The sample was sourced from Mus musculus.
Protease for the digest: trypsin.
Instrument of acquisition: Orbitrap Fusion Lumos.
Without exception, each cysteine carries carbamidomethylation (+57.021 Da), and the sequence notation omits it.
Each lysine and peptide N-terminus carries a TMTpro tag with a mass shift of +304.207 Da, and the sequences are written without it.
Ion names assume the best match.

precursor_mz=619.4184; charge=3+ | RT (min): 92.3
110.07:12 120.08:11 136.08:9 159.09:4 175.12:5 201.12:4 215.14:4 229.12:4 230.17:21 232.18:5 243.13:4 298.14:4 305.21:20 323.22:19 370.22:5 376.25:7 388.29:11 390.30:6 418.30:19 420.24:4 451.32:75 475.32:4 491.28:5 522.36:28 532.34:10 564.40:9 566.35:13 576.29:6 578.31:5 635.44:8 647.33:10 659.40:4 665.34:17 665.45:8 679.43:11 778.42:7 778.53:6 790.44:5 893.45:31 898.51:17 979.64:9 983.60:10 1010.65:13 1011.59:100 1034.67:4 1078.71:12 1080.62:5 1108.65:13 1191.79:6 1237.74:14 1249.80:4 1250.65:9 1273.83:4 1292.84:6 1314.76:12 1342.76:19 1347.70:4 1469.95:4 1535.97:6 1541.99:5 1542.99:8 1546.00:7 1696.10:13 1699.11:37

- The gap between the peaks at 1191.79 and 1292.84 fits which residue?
  A gap of 101.05 fits threonine (T), residue mass 101.05.

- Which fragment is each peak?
  y1 +K	451.32
y2 +I	564.40
y3 +T	665.45
y4 +L	778.53
b1 +L	418.30
b3 +KE	979.64
b4 +V	1078.71
b5 +L	1191.79
b6 +T	1292.84
a1	390.30
cleaved tag	305.21

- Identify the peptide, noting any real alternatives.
  LKEVLTIK [high]

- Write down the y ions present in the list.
  y1, y2, y3 and y4.

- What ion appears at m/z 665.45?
  That's y3 at m/z 665.45, in other words the last 3 residues (TIK), charge 1+.